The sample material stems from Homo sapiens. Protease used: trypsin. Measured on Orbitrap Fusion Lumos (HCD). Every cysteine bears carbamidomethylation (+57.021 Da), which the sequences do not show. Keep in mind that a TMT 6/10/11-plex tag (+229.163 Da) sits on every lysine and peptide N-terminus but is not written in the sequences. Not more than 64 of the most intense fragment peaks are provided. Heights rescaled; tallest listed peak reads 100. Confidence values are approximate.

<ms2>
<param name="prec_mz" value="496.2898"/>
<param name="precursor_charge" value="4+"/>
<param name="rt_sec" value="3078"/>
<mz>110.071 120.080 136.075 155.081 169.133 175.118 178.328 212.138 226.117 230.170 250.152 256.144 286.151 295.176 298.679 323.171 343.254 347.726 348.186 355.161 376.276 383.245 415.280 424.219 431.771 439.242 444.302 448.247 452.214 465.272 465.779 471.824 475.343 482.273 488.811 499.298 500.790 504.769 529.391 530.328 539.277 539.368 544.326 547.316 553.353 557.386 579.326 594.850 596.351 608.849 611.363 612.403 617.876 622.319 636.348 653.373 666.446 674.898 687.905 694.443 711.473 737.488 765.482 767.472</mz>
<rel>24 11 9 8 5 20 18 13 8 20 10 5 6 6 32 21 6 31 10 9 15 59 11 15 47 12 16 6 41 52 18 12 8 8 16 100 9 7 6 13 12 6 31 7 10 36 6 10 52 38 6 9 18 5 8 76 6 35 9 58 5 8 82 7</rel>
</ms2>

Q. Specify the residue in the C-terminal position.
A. Arginine [R].

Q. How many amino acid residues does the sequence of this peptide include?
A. Residue count: 16.

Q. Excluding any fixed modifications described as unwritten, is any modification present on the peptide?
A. Negative.

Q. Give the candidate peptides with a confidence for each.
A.
- LTIHAPPQELGPPVQR (confidence 99%)

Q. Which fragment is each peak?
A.
mz,ion
110.071,H immonium
155.081,int(GP)
175.118,y1
226.117,int(PQ)
230.170,cleaved tag
250.152,y4^2+
286.151,y2-NH3
298.679,y5^2+
323.171,int(PPQ)
343.254,b1
347.726,b4^2+
355.161,int(PQE)
383.245,b5^2+
431.771,b6^2+
444.302,b2
452.214,int(PPQE)
482.273,y4-NH3
499.298,y4
529.391,a3
544.326,b8^2+
557.386,b3
579.326,y5-NH3
596.351,y5
608.849,b9^2+
622.319,int(PPQELG)
636.348,y6-NH3
653.373,y6
666.446,a4
694.443,b4
737.488,a5
765.482,b5

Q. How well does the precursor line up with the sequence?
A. Against the calculated m/z of 496.2901, the error is -0.5 ppm.

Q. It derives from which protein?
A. Nucleoprotein TPR (TPR, P12270), residues 2085 to 2100.

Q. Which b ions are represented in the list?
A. b1, b2, b3, b4, b5, b6, b8 and b9.